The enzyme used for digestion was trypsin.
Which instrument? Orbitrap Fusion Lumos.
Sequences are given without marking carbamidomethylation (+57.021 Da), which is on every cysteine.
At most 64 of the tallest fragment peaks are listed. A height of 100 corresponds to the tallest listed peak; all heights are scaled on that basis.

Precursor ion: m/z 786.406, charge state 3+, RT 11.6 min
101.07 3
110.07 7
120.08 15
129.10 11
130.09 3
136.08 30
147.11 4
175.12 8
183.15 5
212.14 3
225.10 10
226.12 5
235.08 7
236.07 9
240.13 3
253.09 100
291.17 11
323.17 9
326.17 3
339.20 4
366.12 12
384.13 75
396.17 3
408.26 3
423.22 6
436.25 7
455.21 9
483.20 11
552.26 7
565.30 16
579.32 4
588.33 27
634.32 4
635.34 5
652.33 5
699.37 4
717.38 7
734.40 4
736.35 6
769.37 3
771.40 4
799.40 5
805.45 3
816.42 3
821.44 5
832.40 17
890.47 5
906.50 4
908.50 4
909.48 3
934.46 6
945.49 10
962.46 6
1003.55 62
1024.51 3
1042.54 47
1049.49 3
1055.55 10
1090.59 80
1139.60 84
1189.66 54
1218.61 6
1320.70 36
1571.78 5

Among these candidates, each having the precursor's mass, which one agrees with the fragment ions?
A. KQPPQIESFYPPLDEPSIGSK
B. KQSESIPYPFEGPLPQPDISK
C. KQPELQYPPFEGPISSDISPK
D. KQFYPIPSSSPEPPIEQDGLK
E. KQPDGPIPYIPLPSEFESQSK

It's A: KQPPQIESFYPPLDEPSIGSK.

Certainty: 0.99
Assigned peaks:
* 101.07 = Imm-Q
* 120.08 = b2-H2O++
* 129.10 = y1-H2O+
* 130.09 = y1-NH3+
* 136.08 = Imm-Y
* 147.11 = y1+
* 240.13 = b2-NH3+
* 291.17 = y3+
* 323.17 = internal QPP
* 326.17 = internal PLD
* 339.20 = internal PQI
* 423.22 = internal PPLD
* 552.26 = internal PPLDE
* 565.30 = internal PPQIE
* 579.32 = b5+
* 588.33 = y6+
* 652.33 = internal PPQIES
* 699.37 = y7-H2O+
* 717.38 = y7+
* 821.44 = b7+
* 832.40 = y8+
* 890.47 = b8-H2O+
* 945.49 = y9+
* 1042.54 = y10+
* 1055.55 = b9+
* 1139.60 = y11+
* 1218.61 = b10+